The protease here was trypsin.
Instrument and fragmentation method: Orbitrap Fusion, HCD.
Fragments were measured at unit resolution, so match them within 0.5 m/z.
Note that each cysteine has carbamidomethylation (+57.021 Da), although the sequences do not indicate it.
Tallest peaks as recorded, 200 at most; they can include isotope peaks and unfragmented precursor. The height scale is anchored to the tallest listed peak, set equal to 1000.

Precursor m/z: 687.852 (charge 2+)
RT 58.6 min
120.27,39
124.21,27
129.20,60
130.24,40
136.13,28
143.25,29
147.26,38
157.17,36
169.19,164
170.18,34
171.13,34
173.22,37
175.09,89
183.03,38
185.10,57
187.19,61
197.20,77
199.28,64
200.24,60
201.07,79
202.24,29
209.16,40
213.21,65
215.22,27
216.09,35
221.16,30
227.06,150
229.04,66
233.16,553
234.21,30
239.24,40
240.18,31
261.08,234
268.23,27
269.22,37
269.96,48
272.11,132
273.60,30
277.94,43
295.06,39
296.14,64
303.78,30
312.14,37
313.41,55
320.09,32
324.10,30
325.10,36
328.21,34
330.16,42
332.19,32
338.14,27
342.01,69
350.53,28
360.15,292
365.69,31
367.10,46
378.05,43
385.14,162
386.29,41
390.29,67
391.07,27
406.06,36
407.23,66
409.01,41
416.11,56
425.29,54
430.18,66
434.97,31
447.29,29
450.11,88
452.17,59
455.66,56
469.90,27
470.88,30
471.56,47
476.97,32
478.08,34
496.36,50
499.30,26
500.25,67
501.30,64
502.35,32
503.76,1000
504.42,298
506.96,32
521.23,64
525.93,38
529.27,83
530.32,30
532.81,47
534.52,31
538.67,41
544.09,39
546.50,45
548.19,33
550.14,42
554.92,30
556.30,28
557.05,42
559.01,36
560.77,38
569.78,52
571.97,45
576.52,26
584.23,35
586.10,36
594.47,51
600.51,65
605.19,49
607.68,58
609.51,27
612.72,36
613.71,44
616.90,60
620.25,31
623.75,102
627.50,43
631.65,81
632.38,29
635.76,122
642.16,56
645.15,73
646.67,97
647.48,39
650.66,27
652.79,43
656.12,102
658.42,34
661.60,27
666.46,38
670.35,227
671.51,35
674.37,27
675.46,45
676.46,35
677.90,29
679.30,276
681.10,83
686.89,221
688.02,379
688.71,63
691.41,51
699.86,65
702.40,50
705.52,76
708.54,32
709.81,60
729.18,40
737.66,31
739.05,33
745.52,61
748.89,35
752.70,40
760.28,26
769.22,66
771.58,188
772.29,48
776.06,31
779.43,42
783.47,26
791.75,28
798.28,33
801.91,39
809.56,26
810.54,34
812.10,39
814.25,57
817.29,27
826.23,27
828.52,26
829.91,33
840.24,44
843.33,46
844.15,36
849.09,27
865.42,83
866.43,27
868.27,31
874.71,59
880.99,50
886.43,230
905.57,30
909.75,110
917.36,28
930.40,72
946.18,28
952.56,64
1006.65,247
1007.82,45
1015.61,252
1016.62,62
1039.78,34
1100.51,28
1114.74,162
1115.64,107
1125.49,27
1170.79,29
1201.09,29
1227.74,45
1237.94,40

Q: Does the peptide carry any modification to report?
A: Yes, this peptide carries oxidation on M1.

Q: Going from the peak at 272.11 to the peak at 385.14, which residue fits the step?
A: Gap of 113.03 observed, consistent with residue mass 113.08 for leucine or isoleucine (L/I).

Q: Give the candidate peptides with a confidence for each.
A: {"M[Oxidation]IVEDTGLDIPR": "99%"}

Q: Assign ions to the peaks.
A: 175.09 -> y1; 233.16 -> a2; 261.08 -> b2; 272.11 -> y2; 332.19 -> a3; 360.15 -> b3; 385.14 -> y3; 500.25 -> y4; 670.35 -> y6; 671.51 -> y6 M+1; 771.58 -> y7; 886.43 -> y8; 1015.61 -> y9; 1016.62 -> y9 M+1; 1114.74 -> y10; 1115.64 -> y10 M+1

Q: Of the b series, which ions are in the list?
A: b2 and b3.

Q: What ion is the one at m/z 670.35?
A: The ion at m/z 670.35 is y6, corresponding to the last 6 residues (GLDIPR), charge 1+.

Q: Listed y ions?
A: y1, y2, y3, y4, y6, y7, y8, y9 and y10.

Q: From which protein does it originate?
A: Tautomerase family protein (BK022_19260, A0A1S1P173), residues 51 to 62; the same sequence is also encoded elsewhere (other genes: 1).